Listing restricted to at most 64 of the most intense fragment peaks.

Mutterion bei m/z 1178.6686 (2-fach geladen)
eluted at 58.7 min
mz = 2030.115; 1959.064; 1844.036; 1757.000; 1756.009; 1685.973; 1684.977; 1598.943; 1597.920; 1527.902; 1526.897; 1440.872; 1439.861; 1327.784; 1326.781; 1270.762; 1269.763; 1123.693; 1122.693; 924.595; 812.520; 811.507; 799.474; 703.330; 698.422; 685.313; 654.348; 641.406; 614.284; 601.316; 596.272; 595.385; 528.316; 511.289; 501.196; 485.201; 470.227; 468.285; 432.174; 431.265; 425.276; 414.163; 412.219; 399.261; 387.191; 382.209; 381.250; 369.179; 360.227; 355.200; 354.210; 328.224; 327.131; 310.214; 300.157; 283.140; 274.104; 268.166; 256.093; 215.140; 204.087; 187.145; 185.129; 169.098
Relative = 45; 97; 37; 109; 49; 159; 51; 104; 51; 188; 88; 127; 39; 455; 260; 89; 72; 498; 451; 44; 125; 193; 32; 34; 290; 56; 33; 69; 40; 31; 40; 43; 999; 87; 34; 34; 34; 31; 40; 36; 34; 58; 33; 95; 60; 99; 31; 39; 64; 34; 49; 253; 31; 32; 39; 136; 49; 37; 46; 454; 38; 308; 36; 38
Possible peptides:
1. TILAN(+0.98)SASASIGFPTILGLPANVK (fairly high)
Mods: deamidation on N5
Precursor error: +7.5 ppm
Explained intensity: 72%
Bonds covered: 18 of 23
Source protein: Vitellogenin A (VgA, A0A1L5LBJ0)
Neutral mass: 2355.323 Da
Order not shown by the fragments: T1-I2, N5-S6, P14-T15, N22-K24
What each peak is:
169.098 → internal PA
185.129 → internal LA
187.145 → a2
215.140 → b2
256.093 → internal AN(+0.98)S-18
268.166 → internal GLP
274.104 → internal AN(+0.98)S
283.140 → internal PAN
300.157 → internal LAN(+0.98)
310.214 → b3-18
328.224 → b3
360.227 → y3
381.250 → b4-18
382.209 → internal PANV
387.191 → internal LAN(+0.98)S
399.261 → b4
425.276 → internal PTIL
431.265 → y4
511.289 → y5-17
528.316 → y5
595.385 → internal PTILGL
601.316 → b6
641.406 → y6
654.348 → b7-18
698.422 → y7
799.474 → y16^2+
811.507 → y8
924.595 → y9
1122.693 → y11
1123.693 → y11 13C
1269.763 → y12
1270.762 → y12 13C
1326.781 → y13
1439.861 → y14
1526.897 → y15
1597.920 → y16
1684.977 → y17
1756.009 → y18

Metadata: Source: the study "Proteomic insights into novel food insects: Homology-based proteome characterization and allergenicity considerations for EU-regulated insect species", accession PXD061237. Experimental condition: material: dried whole insect powder. Enzyme used for proteolysis: trypsin. Data were collected on Q Exactive HF.